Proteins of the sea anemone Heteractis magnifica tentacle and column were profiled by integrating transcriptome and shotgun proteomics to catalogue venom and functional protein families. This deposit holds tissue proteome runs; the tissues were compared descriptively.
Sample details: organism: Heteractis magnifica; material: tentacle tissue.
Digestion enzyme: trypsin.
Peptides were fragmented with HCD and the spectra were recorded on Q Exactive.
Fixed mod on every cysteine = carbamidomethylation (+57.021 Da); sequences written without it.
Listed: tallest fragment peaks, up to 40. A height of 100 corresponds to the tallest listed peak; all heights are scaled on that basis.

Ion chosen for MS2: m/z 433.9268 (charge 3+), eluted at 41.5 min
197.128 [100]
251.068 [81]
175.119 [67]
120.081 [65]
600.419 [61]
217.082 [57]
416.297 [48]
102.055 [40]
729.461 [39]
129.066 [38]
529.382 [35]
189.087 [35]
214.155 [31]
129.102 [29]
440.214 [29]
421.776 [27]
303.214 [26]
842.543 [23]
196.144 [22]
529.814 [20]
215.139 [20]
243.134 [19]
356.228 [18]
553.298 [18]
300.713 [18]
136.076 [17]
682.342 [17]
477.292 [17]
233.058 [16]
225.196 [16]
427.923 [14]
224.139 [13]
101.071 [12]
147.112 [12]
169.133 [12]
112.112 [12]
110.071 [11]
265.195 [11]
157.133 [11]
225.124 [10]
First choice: QISELEALLKR
ID confidence: secure
PTMs: none | Chemical formula: C57H102N16O18 | Calculated monoisotopic mass: 1298.7558 Da | Explained intensity: 62% | Precursor neutral mass: 1298.759 Da | Residues the ladder does not order: Q1-I2, S3-E4
Marked peaks: 175.119 (y1) | 600.419 (y5) | 217.082 (internal SE) | 416.297 (y3) | 102.055 (imm E) | 729.461 (y6) | 529.382 (y4) | 189.087 (internal SE-CO) | 214.155 (a2) | 440.214 (b4-H2O) | 421.776 (y7 2+) | 303.214 (y2) | 842.543 (y7) | 529.814 (y9 2+) | 215.139 (internal EL-CO) | 243.134 (internal EL) | 356.228 (y6-H2O 2+) | 553.298 (b5-H2O) | 300.713 (y5 2+) | 682.342 (b6-H2O) | 477.292 (y8-H2O 2+) | 427.923 (p-H2O 3+) | 224.139 (b2-H2O) | 101.071 (a1) | 265.195 (y4 2+) | 225.124 (b2-NH3)